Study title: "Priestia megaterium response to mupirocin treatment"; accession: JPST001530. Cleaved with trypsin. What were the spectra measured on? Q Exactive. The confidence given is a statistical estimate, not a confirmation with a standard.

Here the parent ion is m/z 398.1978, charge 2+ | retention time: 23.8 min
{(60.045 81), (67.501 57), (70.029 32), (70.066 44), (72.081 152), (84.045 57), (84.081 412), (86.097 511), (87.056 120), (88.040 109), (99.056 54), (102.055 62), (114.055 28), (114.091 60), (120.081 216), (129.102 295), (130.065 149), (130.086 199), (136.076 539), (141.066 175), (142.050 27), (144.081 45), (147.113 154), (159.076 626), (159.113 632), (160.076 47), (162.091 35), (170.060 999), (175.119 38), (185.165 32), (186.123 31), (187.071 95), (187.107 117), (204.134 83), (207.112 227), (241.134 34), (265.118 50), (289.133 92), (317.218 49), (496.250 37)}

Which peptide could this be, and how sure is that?
DAYELGK
Probability: 90%

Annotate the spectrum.
159.076 a2
136.076 imm Y
86.097 imm L/I
84.081 imm K-NH3
129.102 y1-H2O
130.086 y1-NH3
147.113 y1
187.107 y2-NH3
88.040 a1
187.071 b2
204.134 y2
102.055 imm E
84.045 imm E-H2O
317.218 y3
186.123 y2-H2O

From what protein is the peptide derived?
ComZ family protein (BG04_2984, A0A0B6AKV7), residues 48 to 54.

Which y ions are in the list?
y1, y2 and y3.

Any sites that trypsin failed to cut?
The peptide contains none.

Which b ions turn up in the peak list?
b2.